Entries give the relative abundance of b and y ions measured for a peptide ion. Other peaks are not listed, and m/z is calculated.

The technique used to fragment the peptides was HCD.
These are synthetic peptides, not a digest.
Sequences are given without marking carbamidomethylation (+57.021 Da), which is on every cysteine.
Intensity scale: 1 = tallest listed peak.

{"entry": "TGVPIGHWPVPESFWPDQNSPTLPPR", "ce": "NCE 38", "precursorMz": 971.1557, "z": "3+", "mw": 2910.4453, "mass_to_charge": [159.076, 175.119, 258.145, 272.172, 355.198, 369.224, 384.224, 468.282, 482.309, 611.315, 662.362, 680.409, 704.354, 767.441, 848.441, 881.484, 934.452, 945.494, 1009.543, 1044.562, 1124.569, 1125.553, 1221.622, 1407.702, 1504.758], "ab": [0.09, 0.27, 0.08, 0.10, 0.03, 1.00, 0.02, 0.02, 0.08, 0.05, 0.19, 0.38, 0.05, 0.19, 0.36, 0.17, 0.02, 0.08, 0.29, 0.28, 0.11, 0.09, 0.92, 0.08, 0.04], "label": ["b2", "y1", "b3", "y2", "b4", "y3", "y7²⁺", "b5", "y4", "y11²⁺", "b7", "y6", "y12²⁺", "y7", "b8", "y8", "y16²⁺", "b9", "y9", "b10", "y10", "y19²⁺", "y11", "y12", "b14"]}

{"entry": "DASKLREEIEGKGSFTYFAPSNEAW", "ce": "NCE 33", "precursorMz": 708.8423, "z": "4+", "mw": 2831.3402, "mass_to_charge": [187.071, 205.097, 276.134, 465.238, 515.282, 586.301, 637.986, 671.383, 678.859, 687.009, 707.370, 710.688, 800.426, 824.420, 853.078, 853.755, 874.944, 929.469, 956.476, 1030.010, 1042.553, 1065.529, 1171.595, 1214.593], "ab": [0.04, 1.00, 0.31, 0.03, 0.04, 0.06, 0.06, 0.07, 0.06, 0.06, 0.07, 0.10, 0.06, 0.07, 0.08, 0.04, 0.06, 0.07, 0.13, 0.16, 0.06, 0.38, 0.09, 0.09], "label": ["b2", "y1", "y2", "b8²⁺", "b5", "b10²⁺", "b17³⁺", "b6", "b12²⁺", "b18³⁺", "b13²⁺", "b19³⁺", "b7", "b15²⁺", "b23³⁺", "y22³⁺", "b16²⁺", "b8", "b17²⁺", "b18²⁺", "b9", "b19²⁺", "b10", "b22²⁺"]}

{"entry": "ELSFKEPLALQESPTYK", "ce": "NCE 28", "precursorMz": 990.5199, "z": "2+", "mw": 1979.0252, "mass_to_charge": [147.113, 243.134, 310.176, 330.166, 411.224, 477.234, 508.277, 564.819, 595.309, 605.329, 623.838, 688.359, 693.369, 724.351, 734.372, 752.406, 825.940, 831.425, 852.410, 869.457, 917.467, 925.999, 944.509, 965.494, 1015.546, 1036.531, 1128.630, 1149.615, 1246.668, 1256.688, 1375.710, 1385.731, 1472.763, 1503.805, 1650.874, 1670.864, 1737.906], "ab": [0.03, 0.07, 0.08, 0.12, 0.03, 0.04, 0.26, 0.01, 0.18, 0.08, 0.04, 0.02, 0.01, 0.10, 0.43, 0.11, 0.07, 0.02, 0.12, 0.10, 0.01, 0.04, 0.04, 0.14, 0.04, 0.12, 0.05, 0.04, 1.00, 0.02, 0.35, 0.04, 0.04, 0.11, 0.02, 0.01, 0.02], "label": ["y1", "b2", "y2", "b3", "y3", "b4", "y4", "b10²⁺", "y5", "b5", "y11²⁺", "y12²⁺", "b12²⁺", "y6", "b6", "y13²⁺", "y14²⁺", "b7", "y7", "y15²⁺", "b16²⁺", "y16²⁺", "b8", "y8", "b9", "y9", "b10", "y10", "y11", "b11", "y12", "b12", "b13", "y13", "y14", "b15", "y15"]}

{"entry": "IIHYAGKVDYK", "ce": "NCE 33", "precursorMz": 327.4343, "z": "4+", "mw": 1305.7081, "mass_to_charge": [147.113, 182.621, 310.176, 326.687, 355.198, 360.854, 364.234, 390.716, 425.203, 472.248, 524.271, 540.777, 652.366, 709.388, 780.425, 943.488], "ab": [0.57, 0.01, 1.00, 0.02, 0.04, 0.16, 0.06, 0.06, 0.30, 0.09, 0.24, 0.10, 0.04, 0.14, 0.17, 0.06], "label": ["y1", "b3²⁺", "y2", "y5²⁺", "y6²⁺", "y9³⁺", "b3", "y7²⁺", "y3", "y8²⁺", "y4", "y9²⁺", "y5", "y6", "y7", "y8"]}

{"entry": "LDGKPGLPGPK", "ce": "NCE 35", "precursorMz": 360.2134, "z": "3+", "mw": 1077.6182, "mass_to_charge": [147.113, 199.624, 229.118, 244.166, 286.140, 301.187, 333.203, 397.250, 398.240, 483.274, 511.324, 568.345, 665.398, 681.393], "ab": [0.07, 0.05, 0.03, 0.23, 0.01, 0.17, 0.19, 0.02, 0.94, 0.05, 0.05, 0.11, 1.00, 0.01], "label": ["y1", "y4²⁺", "b2", "y2", "b3", "y3", "y7²⁺", "y8²⁺", "y4", "y10²⁺", "y5", "y6", "y7", "b7"]}

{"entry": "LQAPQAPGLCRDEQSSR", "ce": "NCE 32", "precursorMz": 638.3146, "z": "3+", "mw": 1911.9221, "mass_to_charge": [175.119, 242.150, 313.187, 477.242, 606.284, 652.804, 688.323, 752.352, 800.878, 826.396, 836.397, 877.412, 900.426], "ab": [0.14, 0.48, 0.15, 0.03, 0.07, 0.31, 0.20, 0.13, 1.00, 0.06, 0.72, 0.14, 0.08], "label": ["y1", "b2", "b3", "y4", "y5", "y11²⁺", "y12²⁺", "y13²⁺", "y14²⁺", "b15²⁺", "y15²⁺", "y7", "y16²⁺"]}

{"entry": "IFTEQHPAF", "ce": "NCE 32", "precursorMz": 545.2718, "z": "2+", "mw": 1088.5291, "mass_to_charge": [166.086, 237.123, 261.160, 334.176, 362.207, 471.235, 488.730, 599.294, 728.336, 756.367, 829.384, 924.457, 976.452], "ab": [0.19, 0.04, 0.31, 0.34, 0.04, 0.18, 0.03, 0.13, 0.14, 0.02, 1.00, 0.02, 0.36], "label": ["y1", "y2", "b2", "y3", "b3", "y4", "y8²⁺", "y5", "y6", "b6", "y7", "b8", "y8"]}

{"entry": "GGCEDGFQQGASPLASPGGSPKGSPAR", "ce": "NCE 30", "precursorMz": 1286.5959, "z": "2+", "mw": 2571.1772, "mass_to_charge": [175.119, 343.209, 430.241, 487.262, 519.150, 689.875, 712.410, 723.240, 799.442, 851.299, 856.464, 861.450, 913.485, 925.479, 979.357, 999.014, 1010.538, 1027.524, 1071.979, 1085.038, 1097.570, 1107.416, 1168.607, 1194.448, 1378.744, 1465.776, 1475.622, 1536.813, 1562.654, 1593.834, 1721.893], "ab": [0.07, 0.17, 0.06, 0.20, 0.03, 0.02, 0.27, 0.09, 0.07, 0.10, 0.03, 0.02, 0.07, 0.09, 0.12, 0.03, 1.00, 0.44, 0.02, 0.07, 0.54, 0.08, 0.26, 0.12, 0.59, 0.25, 0.06, 0.02, 0.05, 0.20, 0.06], "label": ["y1", "y3", "y4", "y5", "b5", "y15²⁺", "y7", "b7", "y8", "b8", "y9", "y19²⁺", "y10", "y20²⁺", "b9", "y21²⁺", "y11", "y22²⁺", "b23²⁺", "y23²⁺", "y12", "b11", "y13", "b12", "y15", "y16", "b15", "y17", "b16", "y18", "y19"]}

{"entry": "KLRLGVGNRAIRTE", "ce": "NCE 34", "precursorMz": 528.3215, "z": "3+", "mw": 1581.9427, "mass_to_charge": [148.060, 242.186, 249.108, 284.700, 334.234, 373.219, 398.287, 405.209, 430.241, 458.752, 497.817, 518.293, 533.336, 536.797, 589.330, 593.339, 671.389], "ab": [1.00, 0.04, 0.14, 0.01, 0.01, 0.03, 0.05, 0.05, 0.02, 0.01, 0.12, 0.09, 0.02, 0.10, 0.18, 0.21, 0.02], "label": ["y1", "b2", "y2", "b5²⁺", "b6²⁺", "y6²⁺", "b3", "y3", "y7²⁺", "y8²⁺", "b9²⁺", "y4", "b10²⁺", "y10²⁺", "y5", "y11²⁺", "y12²⁺"]}

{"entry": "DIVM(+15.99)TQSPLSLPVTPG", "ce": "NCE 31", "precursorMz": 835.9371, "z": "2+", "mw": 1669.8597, "mass_to_charge": [173.092, 229.118, 274.140, 328.187, 470.261, 475.222, 576.270, 583.345, 704.328, 791.360, 880.514, 1001.497, 1088.529, 1201.613], "ab": [1.00, 0.07, 0.30, 0.06, 0.21, 0.10, 0.05, 0.02, 0.04, 0.14, 0.03, 0.04, 0.03, 0.06], "label": ["y2", "b2", "y3", "b3", "y5", "b4", "b5", "y6", "b6", "b7", "y9", "b9", "b10", "b11"]}